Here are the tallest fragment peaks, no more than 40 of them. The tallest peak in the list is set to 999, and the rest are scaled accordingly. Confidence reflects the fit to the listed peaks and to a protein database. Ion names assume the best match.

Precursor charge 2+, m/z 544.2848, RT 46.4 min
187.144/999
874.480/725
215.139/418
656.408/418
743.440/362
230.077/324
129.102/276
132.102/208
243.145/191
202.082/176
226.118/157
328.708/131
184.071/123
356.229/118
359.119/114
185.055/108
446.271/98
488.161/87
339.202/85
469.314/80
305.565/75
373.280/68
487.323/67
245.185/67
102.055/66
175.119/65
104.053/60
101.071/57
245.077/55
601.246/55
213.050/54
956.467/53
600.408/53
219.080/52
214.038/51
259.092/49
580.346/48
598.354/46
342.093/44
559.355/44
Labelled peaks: 132.102 -> y1 +L; 245.185 -> y2 +L; 373.280 -> y3 +K; 487.323 -> y4 +N; 600.408 -> y5 +L; 230.077 -> b2 +ND; 359.119 -> b3 +E; 488.161 -> b4 +E; 601.246 -> b5 +L; 956.467 -> b8 +NKL; 469.314 -> y4-18; 213.050 -> b2-17; 342.093 -> b3-17; 202.082 -> a2; 356.229 -> internal LNK; 102.055 -> imm E
ID: NDEELNKLL
How sure: high, 99%
Molecular formula: C46H78N12O18
Theoretical neutral mass: 1086.5557 Da
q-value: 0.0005
Observed mass: 1086.555 Da
Cleavage: one end was not made by the enzyme
Order not fixed by the main ion series: N1-D2

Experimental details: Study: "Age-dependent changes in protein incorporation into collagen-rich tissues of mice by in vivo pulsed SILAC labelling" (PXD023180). The sample was sourced from Mus musculus. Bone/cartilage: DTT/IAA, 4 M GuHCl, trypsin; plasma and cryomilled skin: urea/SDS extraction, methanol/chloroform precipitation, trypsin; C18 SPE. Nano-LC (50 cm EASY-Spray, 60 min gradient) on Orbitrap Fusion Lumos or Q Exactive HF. Recorded for this sample: treatment: pulsed SILAC heavy lysine diet. The proteins underwent trypsin digestion. Fragmentation used: HCD.